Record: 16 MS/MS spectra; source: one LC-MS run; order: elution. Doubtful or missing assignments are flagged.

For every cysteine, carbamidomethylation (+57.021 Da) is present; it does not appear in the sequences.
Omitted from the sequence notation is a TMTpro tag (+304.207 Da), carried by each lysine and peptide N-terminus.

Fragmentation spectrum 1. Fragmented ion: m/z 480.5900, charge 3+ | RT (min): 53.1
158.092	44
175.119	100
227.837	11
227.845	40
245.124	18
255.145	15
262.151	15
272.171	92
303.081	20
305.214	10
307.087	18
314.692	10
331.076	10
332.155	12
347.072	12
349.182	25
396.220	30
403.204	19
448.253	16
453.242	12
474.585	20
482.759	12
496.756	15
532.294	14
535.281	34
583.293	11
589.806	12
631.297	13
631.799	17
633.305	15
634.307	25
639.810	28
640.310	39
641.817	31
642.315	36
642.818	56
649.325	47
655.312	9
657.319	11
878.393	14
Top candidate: TRNN[+0.9840]NSVSSR
Estimated probability: 75%
Other contenders: TRN[+0.9840]NNSVSSR (25%)
Taxon: Homo sapiens
What each peak is for the first candidate:
- y1, 175.119
- y6, 649.325
- y1-NH3, 158.092
- y5, 535.281
- b4²⁺, 396.220
- y3, 349.182
- prec-H2O³⁺, 474.585
- y2-NH3, 245.124
- y4, 448.253
- b6²⁺, 496.756
- y2, 262.151
- y8, 878.393
- y3-NH3, 332.155
- b8²⁺, 589.806
- b5²⁺, 453.242
- cleaved tag, 305.214

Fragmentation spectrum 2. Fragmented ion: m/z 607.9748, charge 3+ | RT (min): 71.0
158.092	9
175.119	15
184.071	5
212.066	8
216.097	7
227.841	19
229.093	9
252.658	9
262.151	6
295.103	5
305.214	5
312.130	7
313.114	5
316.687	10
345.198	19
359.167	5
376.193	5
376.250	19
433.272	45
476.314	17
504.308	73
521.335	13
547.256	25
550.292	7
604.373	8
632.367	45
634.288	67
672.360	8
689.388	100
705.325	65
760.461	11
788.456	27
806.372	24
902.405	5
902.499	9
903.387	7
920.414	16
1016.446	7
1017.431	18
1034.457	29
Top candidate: AGAQGVNNTASGNNSR
Estimated probability: 99%
Matched intensity: 86% | Taxon: Homo sapiens | Termini: one end was not made by the enzyme
What each peak is:
- b5, 689.388
- b3, 504.308
- y6, 634.288
- y7, 705.325
- b2, 433.272
- b4, 632.367
- y10, 1034.457
- b6, 788.456
- y5, 547.256
- y8, 806.372
- b1, 376.250
- y10-NH3, 1017.431
- a3, 476.314
- y9, 920.414
- y1, 175.119
- a6, 760.461
- int. NN, 229.093
- b7, 902.499
- y1-NH3, 158.092
- b5-NH3, 672.360
- a4, 604.373
- int. NT, 216.097
- y9-NH3, 903.387
- y10-H2O, 1016.446
- y2, 262.151
- cleaved tag, 305.214
- y3-NH3, 359.167
- y3, 376.193
- y9-H2O, 902.405

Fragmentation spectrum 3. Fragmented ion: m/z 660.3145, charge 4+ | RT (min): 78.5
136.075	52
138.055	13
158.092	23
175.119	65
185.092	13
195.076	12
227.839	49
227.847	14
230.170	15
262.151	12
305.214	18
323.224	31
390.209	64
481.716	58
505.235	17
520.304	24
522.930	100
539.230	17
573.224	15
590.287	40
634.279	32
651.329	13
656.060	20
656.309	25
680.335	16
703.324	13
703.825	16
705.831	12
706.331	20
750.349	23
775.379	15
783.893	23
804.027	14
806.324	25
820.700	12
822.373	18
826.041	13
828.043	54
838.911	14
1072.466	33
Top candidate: TNCYNN[+0.9840]GKDRGDEDQSR
Estimated probability: 90%
Other contenders: TNCYN[+0.9840]NGKDRGDEDQSR (5%)
Matched intensity: 64% | Taxon: Homo sapiens
What each peak is for the first candidate:
- y11³⁺, 522.930
- y1, 175.119
- y3, 390.209
- y8²⁺, 481.716
- imm. Y, 136.075
- b6, 1072.466
- y5, 634.279
- prec-NH3⁴⁺ isotope, 656.309
- y7, 806.324
- b2, 520.304
- b14³⁺, 750.349
- y1-NH3, 158.092
- y11²⁺, 783.893
- prec-NH3⁴⁺, 656.060
- cleaved tag, 305.214
- y9²⁺, 539.230
- y4, 505.235
- b3, 680.335
- y11-NH3²⁺, 775.379
- b9²⁺, 838.911
- y2, 262.151

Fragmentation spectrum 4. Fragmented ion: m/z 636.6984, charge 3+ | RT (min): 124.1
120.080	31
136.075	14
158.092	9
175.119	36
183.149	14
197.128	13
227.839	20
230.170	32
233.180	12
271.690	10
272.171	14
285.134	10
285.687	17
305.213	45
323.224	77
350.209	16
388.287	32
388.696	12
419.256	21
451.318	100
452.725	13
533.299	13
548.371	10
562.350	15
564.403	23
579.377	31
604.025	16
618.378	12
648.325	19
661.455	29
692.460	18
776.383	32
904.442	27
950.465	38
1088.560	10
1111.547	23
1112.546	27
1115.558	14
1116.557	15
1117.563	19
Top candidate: NNN[+0.9840]QQLAQLQK
Estimated probability: 95%
Matched intensity: 35% | Taxon: Homo sapiens
What each peak is:
- y1, 451.318
- cleaved tag, 305.213
- b4, 776.383
- y2, 579.377
- b5, 904.442
- b1, 419.256
- b3, 648.325
- y3, 692.460
- y2-NH3, 562.350
- b2, 533.299
- b7, 1088.560

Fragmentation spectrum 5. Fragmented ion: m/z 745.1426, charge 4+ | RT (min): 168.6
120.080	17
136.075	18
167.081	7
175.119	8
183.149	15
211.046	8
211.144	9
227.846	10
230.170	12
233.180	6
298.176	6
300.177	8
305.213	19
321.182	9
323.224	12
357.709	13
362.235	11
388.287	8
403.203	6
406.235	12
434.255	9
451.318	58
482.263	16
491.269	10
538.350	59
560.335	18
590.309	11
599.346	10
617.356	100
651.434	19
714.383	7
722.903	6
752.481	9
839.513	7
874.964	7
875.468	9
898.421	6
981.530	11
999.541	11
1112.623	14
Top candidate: GPTGPPSTLPLSTQTS[+79.9663]SGSSTLSK with an M+1 precursor
Estimated probability: 20%
Other contenders: GPTGPPSTLPLS[+79.9663]TQTSSGSSTLSK with an M+1 precursor (20%); GPTGPPSTLPLSTQTSS[+79.9663]GSSTLSK with an M+1 precursor (20%); GPTGPPSTLPLSTQTSSGS[+79.9663]STLSK with an M+1 precursor (10%)
What each peak is for the first candidate:
- b4, 617.356
- y2, 538.350
- y1, 451.318
- cleaved tag, 305.213
- y3, 651.434
- b3, 560.335
- int. LP-CO, 183.149
- b9, 1112.623
- b1, 362.235
- b8-H2O, 981.530
- b8, 999.541
- b4-H2O, 599.346
- int. LP, 211.144
- y4, 752.481
- y5, 839.513
- int. PLS, 298.176

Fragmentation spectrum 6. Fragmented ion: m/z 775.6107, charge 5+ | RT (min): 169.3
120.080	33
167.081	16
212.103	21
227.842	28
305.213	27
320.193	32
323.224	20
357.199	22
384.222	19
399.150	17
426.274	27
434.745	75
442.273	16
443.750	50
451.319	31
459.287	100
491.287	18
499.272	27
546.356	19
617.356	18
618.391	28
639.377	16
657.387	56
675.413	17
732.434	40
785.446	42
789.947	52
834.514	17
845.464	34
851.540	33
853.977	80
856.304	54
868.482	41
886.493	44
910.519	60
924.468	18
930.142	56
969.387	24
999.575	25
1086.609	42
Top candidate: PGPTQTLSPN[+0.9840]GENNNDIIQDNNGTIIPFRK
Estimated probability: 50%
Other contenders: PGPTQTLSPNGEN[+0.9840]NNDIIQDNNGTIIPFRK (15%); PGPTQTLSPNGENNN[+0.9840]DIIQDNNGTIIPFRK (15%); PGPTQTLSPNGENN[+0.9840]NDIIQDNNGTIIPFRK (10%)
Taxon: Homo sapiens
What each peak is for the first candidate:
- b2, 459.287
- y12²⁺, 853.977
- y13²⁺, 910.519
- y22³⁺, 930.142
- b4, 657.387
- y11²⁺, 789.947
- b6, 886.493
- b5, 785.446
- b8, 1086.609
- b6-H2O, 868.482
- y10²⁺, 732.434
- y12-NH3²⁺, 845.464
- y4, 851.540
- imm. F, 120.080
- y1, 451.319
- y8²⁺, 618.391
- cleaved tag, 305.213
- y4²⁺, 426.274
- b7, 999.575
- int. PN[+0.9840]GE, 399.150
- y4-NH3, 834.514
- y9²⁺, 675.413
- b4-H2O, 639.377

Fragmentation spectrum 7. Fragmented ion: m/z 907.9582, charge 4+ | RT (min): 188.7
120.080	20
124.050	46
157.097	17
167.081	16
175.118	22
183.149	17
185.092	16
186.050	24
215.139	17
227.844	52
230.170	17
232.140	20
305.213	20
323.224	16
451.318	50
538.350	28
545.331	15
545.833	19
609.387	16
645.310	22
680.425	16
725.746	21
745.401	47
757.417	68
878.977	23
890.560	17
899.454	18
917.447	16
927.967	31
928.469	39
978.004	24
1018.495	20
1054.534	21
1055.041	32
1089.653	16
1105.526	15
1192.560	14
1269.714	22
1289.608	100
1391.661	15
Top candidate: SVTLLRDPSM[+15.9949]S[+79.9663]PLGVATLTPSSTCPSLVEGR
Estimated probability: 75%
Other contenders: SVTLLRDPS[+79.9663]M[+15.9949]SPLGVATLTPSSTCPSLVEGR (15%)
Taxon: Homo sapiens
What each peak is for the first candidate:
- y12, 1289.608
- y7, 757.417
- b11-H3PO4²⁺, 745.401
- b14²⁺ isotope, 928.469
- b17-H2O²⁺ isotope, 1055.041
- b14²⁺, 927.967
- b14-H3PO4²⁺, 878.977
- y12²⁺, 645.310
- y1, 175.118
- b17-H2O²⁺, 1054.534
- cleaved tag, 305.213
- y2, 232.140
- y9, 1018.495
- b7²⁺ isotope, 545.833
- b13²⁺, 899.454
- int. TL, 215.139
- int. GV, 157.097
- int. PS, 185.092
- int. PS-H2O, 167.081
- b7, 1089.653
- y8, 917.447
- b7²⁺, 545.331
- y10, 1105.526
- y11, 1192.560

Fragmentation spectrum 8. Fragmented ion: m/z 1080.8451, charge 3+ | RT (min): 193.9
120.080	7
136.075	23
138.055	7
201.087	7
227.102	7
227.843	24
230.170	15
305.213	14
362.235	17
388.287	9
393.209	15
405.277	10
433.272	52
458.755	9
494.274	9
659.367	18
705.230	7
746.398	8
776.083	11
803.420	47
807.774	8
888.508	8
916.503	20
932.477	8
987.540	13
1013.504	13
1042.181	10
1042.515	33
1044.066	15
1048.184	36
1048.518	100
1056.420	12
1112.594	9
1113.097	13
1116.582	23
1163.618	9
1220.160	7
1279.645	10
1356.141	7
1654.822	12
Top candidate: GAPESGLAEYLFDKHTLGDS[+79.9663]DNES
Estimated probability: 70%
Other contenders: GAPESGLAEYLFDKHTLGDSDNES[+79.9663] (15%); GAPESGLAEYLFDKHT[+79.9663]LGDSDNES (10%)
Taxon: Homo sapiens
What each peak is for the first candidate:
- prec-H3PO4³⁺ isotope, 1048.518
- b2, 433.272
- b6, 803.420
- prec-H3PO4³⁺, 1048.184
- imm. Y, 136.075
- b9, 1116.582
- b7, 916.503
- b4, 659.367
- b1, 362.235
- b14²⁺, 1044.066
- cleaved tag, 305.213
- b15²⁺ isotope, 1113.097
- b8, 987.540
- y10-H3PO4, 1056.420
- b13, 1654.822
- a2, 405.277
- b10, 1279.645
- b15²⁺, 1112.594
- b5, 746.398
- a7, 888.508
- imm. F, 120.080
- int. PE, 227.102
- y7-H3PO4, 705.230
- int. AE, 201.087

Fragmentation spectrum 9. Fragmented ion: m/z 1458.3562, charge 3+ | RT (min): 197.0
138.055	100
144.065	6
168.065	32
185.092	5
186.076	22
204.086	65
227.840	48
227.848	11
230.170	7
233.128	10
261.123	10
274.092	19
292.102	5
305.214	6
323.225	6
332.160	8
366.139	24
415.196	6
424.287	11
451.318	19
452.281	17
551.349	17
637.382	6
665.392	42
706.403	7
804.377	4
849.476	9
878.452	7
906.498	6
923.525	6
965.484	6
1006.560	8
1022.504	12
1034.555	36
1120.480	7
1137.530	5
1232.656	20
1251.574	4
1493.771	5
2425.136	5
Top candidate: FVNPSGQPTPYATTQLIQSNLSNNM[+15.9949]NN[+0.9840]GSGDS[+79.9663]GEK
Estimated probability: 90%
Matched intensity: 40% | Taxon: Homo sapiens
What each peak is:
- b3, 665.392
- b7, 1034.555
- b9, 1232.656
- y1, 451.318
- b1, 452.281
- b2, 551.349
- y8-H3PO4, 1022.504
- a1, 424.287
- b5, 849.476
- int. PYA, 332.160
- a7, 1006.560
- y6-H3PO4, 878.452
- y8, 1120.480
- y4-H3PO4, 706.403
- cleaved tag, 305.214
- b6, 906.498
- y7-H3PO4, 965.484
- y3, 637.382
- y9-H3PO4, 1137.530
- y10-H3PO4, 1251.574
- y4, 804.377

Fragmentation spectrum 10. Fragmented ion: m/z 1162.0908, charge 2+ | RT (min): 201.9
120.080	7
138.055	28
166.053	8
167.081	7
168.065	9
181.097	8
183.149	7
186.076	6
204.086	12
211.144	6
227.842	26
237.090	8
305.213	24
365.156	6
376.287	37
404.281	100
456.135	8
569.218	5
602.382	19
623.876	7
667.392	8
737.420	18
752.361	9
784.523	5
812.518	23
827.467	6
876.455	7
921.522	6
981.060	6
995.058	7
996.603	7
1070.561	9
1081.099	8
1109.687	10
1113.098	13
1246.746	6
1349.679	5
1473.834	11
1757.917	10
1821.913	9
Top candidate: VPTPLPSIHSAS[+79.9663]PTLGFAM[+15.9949]
Estimated probability: 98%
Matched intensity: 71% | Taxon: Homo sapiens | Termini: one end was not made by the enzyme
What each peak is:
- b1, 404.281
- a1, 376.287
- cleaved tag, 305.213
- b5, 812.518
- b3, 602.382
- b12-H3PO4²⁺, 737.420
- prec-H3PO4²⁺, 1113.098
- b12-H3PO4, 1473.834
- b8, 1109.687
- b18-H2O²⁺, 1070.561
- y18-H3PO4, 1821.913
- y7, 752.361
- b10²⁺, 667.392
- y1, 166.053
- y2, 237.090
- int. PL-CO, 183.149
- b14-H2O²⁺, 876.455
- b17-H3PO4²⁺, 995.058
- b9²⁺, 623.876
- b7, 996.603
- imm. F, 120.080
- b16-H3PO4²⁺, 921.522
- b9, 1246.746
- int. PL, 211.144
- a5, 784.523

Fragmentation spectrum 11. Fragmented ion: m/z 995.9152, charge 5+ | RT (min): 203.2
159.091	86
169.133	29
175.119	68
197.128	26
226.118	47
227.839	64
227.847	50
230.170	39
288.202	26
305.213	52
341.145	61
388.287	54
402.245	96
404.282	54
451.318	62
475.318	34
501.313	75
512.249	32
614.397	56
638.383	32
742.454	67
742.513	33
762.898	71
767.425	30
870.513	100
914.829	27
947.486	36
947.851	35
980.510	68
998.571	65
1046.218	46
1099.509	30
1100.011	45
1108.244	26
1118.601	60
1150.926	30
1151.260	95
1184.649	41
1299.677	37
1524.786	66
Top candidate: VAYEGS[+79.9663]DSEKGEGAEPLKVPVWEPQDWQQQLVNIR with an M+1 precursor
Estimated probability: 70%
Other contenders: VAYEGSDS[+79.9663]EKGEGAEPLKVPVWEPQDWQQQLVNIR with an M+1 precursor (30%)
Taxon: Homo sapiens
What each peak is for the first candidate:
- y7, 870.513
- y3, 402.245
- b23³⁺ isotope, 1151.260
- imm. W, 159.091
- y4, 501.313
- y12²⁺, 762.898
- b19³⁺, 980.510
- y1, 175.119
- y6, 742.454
- y12, 1524.786
- y8, 998.571
- int. PQD, 341.145
- y5, 614.397
- b1, 404.282
- cleaved tag, 305.213
- int. PQ, 226.118
- b15²⁺ isotope, 1100.011
- y9, 1184.649
- y10, 1299.677
- b18³⁺, 947.486
- b2, 475.318
- int. PLKV, 742.513
- b3, 638.383
- int. PVWE, 512.249
- b23³⁺, 1150.926
- b4, 767.425
- b15²⁺, 1099.509
- int. VP-CO, 169.133
- y2, 288.202
- int. VP, 197.128

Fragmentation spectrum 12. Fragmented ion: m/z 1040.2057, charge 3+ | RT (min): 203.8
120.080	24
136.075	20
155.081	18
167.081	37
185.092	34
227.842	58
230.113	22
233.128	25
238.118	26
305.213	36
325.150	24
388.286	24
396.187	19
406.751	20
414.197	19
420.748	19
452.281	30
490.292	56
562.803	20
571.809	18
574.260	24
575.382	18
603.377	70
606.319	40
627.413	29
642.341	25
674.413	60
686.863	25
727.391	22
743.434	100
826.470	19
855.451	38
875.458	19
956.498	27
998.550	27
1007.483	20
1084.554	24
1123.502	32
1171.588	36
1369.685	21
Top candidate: FTSSQTQSPTPPKPPS[+79.9663]PSFELGL
Estimated probability: 70%
Other contenders: FTSSQTQSPTPPKPPSPS[+79.9663]FELGL (20%)
Taxon: Homo sapiens
What each peak is for the first candidate:
- b5, 855.451
- b8, 1171.588
- cleaved tag, 305.213
- y10, 1123.502
- b1, 452.281
- int. PPK, 627.413
- b13²⁺, 998.550
- b6, 956.498
- imm. F, 120.080
- b7, 1084.554
- b4, 727.391
- b10, 1369.685
- int. TQSP, 414.197
- y13-H3PO4²⁺, 826.470
- y13²⁺, 875.458

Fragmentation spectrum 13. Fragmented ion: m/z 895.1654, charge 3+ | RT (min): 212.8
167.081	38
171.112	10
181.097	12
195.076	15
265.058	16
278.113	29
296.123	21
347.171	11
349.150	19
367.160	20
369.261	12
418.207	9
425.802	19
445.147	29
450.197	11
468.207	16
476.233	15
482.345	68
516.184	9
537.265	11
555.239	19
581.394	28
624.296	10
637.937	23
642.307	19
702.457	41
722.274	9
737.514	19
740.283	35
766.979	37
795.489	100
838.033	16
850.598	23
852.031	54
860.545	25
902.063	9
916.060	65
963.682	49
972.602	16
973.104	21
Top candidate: KIIPTLEEGLQLPS[+79.9663]PTATS
Estimated probability: 95%
Matched intensity: 67% | Taxon: Homo sapiens | Termini: one end was not made by the enzyme
What each peak is:
- b9²⁺, 795.489
- b3²⁺, 482.345
- b11²⁺, 916.060
- b10²⁺, 852.031
- b3, 963.682
- b7²⁺, 702.457
- b8²⁺, 766.979
- y7, 740.283
- b5²⁺, 581.394
- b6²⁺, 637.937
- b2, 850.598
- b12²⁺ isotope, 973.104
- y7-H3PO4, 642.307
- b1, 737.514
- b2²⁺, 425.802
- b12²⁺, 972.602
- int. PS[+79.9663], 265.058
- y5, 476.233
- b1²⁺, 369.261
- int. GL, 171.112
- y7-H2O, 722.274

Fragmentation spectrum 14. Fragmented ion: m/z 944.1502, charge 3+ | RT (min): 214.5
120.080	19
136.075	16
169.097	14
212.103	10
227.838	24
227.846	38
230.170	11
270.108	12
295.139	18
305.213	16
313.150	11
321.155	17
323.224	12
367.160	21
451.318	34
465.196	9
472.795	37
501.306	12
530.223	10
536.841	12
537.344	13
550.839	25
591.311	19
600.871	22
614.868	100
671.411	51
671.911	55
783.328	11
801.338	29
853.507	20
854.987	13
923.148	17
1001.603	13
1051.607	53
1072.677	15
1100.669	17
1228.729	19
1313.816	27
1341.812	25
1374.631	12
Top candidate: RVVLGDGVQLPPGDYSTT[+79.9663]PGGTLF
Estimated probability: 35%
Other contenders: RVVLGDGVQLPPGDYS[+79.9663]TTPGGTLF (25%); RVVLGDGVQLPPGDY[+79.9663]STTPGGTLF (20%); RVVLGDGVQLPPGDYST[+79.9663]TPGGTLF (10%)
Taxon: Homo sapiens
What each peak is for the first candidate:
- b9²⁺, 614.868
- b10²⁺ isotope, 671.911
- b10²⁺, 671.411
- b6²⁺, 472.795
- a10, 1313.816
- b10, 1341.812
- b8²⁺, 550.839
- int. PPGD, 367.160
- y6, 591.311
- b9, 1228.729
- imm. F, 120.080
- b8, 1100.669
- imm. Y, 136.075
- cleaved tag, 305.213
- a8, 1072.677
- b7, 1001.603
- b7²⁺, 501.306
- int. PGD, 270.108
- int. PGGT, 313.150
- int. PPGDY, 530.223
- int. PGG, 212.103

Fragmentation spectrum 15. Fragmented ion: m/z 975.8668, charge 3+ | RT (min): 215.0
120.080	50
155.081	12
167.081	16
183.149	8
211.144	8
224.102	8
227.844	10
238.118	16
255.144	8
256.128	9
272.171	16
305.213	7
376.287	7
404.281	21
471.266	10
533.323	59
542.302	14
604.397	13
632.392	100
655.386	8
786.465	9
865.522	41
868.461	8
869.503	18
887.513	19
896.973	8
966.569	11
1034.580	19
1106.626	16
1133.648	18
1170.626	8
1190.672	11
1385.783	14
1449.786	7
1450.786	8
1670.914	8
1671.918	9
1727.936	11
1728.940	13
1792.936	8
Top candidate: unassigned

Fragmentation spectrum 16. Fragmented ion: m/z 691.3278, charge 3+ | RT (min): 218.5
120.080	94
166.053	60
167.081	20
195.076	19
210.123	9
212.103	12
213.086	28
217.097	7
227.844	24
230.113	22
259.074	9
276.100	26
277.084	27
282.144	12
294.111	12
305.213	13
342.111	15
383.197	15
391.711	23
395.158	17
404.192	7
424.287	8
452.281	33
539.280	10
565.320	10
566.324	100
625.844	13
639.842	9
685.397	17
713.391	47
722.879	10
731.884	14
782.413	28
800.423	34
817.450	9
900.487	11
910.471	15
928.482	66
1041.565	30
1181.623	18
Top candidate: FNFSQLAS[+79.9663]PTTVTQM[+15.9949]
Estimated probability: 98%
Matched intensity: 71% | Taxon: Homo sapiens | Termini: one end was not made by the enzyme
What each peak is:
- b2, 566.324
- imm. F, 120.080
- b5, 928.482
- y1, 166.053
- b3, 713.391
- b4, 800.423
- b1, 452.281
- b6, 1041.565
- b4-H2O, 782.413
- y2-NH3, 277.084
- y2-H2O, 276.100
- y2-CH4SO, 230.113
- b8-H3PO4, 1181.623
- y3, 395.158
- a3, 685.397
- b5-H2O, 910.471
- cleaved tag, 305.213
- y2, 294.111
- a5, 900.487
- a1, 424.287

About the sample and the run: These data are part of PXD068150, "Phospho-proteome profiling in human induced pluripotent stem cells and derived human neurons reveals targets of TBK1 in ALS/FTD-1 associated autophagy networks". The sample under study is from Homo sapiens. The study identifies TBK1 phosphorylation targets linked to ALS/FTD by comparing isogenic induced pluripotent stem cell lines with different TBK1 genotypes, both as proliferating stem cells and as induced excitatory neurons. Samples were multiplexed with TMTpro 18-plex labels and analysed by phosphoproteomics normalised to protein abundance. Digestion of the proteins employed trypsin. Fragmentation type: HCD.